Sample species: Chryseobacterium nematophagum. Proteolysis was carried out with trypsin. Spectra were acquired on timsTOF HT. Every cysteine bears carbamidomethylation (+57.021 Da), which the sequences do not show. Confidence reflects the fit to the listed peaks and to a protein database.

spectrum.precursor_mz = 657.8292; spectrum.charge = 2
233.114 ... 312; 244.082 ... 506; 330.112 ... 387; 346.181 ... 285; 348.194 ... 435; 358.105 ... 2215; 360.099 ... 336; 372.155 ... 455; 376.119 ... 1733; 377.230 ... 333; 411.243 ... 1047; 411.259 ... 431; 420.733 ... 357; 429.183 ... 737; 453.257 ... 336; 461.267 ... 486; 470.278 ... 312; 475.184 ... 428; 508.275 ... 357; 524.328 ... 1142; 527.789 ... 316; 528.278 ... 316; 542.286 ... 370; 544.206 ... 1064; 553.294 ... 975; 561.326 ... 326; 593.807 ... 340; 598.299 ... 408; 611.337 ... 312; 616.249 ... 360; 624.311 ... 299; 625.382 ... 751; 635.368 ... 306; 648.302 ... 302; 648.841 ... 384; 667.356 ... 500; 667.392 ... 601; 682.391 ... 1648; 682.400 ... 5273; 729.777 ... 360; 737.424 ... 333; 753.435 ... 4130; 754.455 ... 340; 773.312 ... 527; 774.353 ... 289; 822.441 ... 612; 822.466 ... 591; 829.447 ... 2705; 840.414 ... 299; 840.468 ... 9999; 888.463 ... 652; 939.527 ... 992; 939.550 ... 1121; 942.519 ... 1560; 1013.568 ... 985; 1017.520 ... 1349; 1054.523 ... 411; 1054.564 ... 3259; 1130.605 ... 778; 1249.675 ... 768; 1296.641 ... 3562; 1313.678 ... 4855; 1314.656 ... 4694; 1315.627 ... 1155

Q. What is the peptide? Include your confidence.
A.
#1 Q[+0.9840]MDVSAGTIHVR 95%

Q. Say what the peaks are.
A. {"y8": 840.468, "y6": 682.400, "y7": 753.435, "y10": 1054.564, "b3-H2O": 358.105, "b3": 376.119, "y4": 524.328, "b5-H2O": 544.206, "y3": 411.243, "y9": 939.527, "y5": 625.382, "y8-H2O": 822.466, "b8-H2O": 773.312, "y9-H2O(2+)": 461.267, "b4": 475.184, "y8(2+)": 420.733, "y10(2+)": 527.789, "y9(2+)": 470.278}

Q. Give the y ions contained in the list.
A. y3, y4, y5, y6, y7, y8, y9 and y10.

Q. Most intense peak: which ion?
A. That peak, m/z 840.468, is y8: the last 8 residues (SAGTIHVR), charge 1+.

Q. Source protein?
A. AsnC family transcriptional regulator (D1631_15395, A0A3M7TJD9), residues 30 to 41.

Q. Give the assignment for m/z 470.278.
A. What appears at m/z 470.278 is y9(2+), namely the last 9 residues (VSAGTIHVR), charge 2+.